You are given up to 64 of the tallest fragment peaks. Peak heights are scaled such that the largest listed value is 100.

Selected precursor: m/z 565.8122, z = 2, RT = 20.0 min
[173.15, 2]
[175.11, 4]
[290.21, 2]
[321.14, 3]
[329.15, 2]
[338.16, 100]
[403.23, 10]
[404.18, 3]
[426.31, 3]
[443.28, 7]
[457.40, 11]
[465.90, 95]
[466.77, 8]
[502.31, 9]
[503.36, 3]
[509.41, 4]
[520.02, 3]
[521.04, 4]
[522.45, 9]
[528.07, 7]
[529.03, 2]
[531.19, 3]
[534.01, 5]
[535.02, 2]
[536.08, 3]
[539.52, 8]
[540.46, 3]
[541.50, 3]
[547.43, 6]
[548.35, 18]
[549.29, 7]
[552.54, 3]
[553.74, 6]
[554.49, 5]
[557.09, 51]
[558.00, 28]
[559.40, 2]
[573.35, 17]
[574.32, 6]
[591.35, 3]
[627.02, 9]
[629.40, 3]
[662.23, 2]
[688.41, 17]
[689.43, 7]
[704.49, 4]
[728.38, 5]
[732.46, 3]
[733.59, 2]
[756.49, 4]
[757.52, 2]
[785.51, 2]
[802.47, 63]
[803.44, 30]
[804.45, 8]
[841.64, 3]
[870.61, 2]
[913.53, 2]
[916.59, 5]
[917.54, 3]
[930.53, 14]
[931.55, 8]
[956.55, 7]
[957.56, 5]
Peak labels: y1 at 175.11, y2 at 290.21, y3 at 403.23, y4 at 502.31, y5 at 573.35, y6 at 688.41, y7 at 802.47, y8 at 930.53, y8²⁺ at 465.90, y9²⁺ at 522.45, b3 at 329.15, b4 at 443.28, b6 at 629.40, b7 at 728.38, b8 at 841.64, b9 at 956.55, y8-NH3 at 913.53, b4-NH3 at 426.31, a2 at 173.15, prec-H2O²⁺ at 557.09, y3 M+1 at 404.18, y4 M+1 at 503.36, y5 M+1 at 574.32, y6 M+1 at 689.43, y7 M+1 at 803.44, y8 M+1 at 931.55, b9 M+1 at 957.56
Proposed peptide: SLKNDAVLDR [confident]
PTMs: none
Molecular formula: C47H83N15O17
Monoisotopic mass: 1129.6091 Da
Bonds covered: 9 of 9
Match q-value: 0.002
Neutral mass: 1129.610 Da
Order not shown by the fragments: none

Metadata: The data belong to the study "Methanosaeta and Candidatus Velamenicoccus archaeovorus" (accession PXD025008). Digestion: trypsin. Fragment spectra were generated by CID and measured on LTQ Orbitrap Velos. MS2 resolution: low (0.5 m/z tolerance).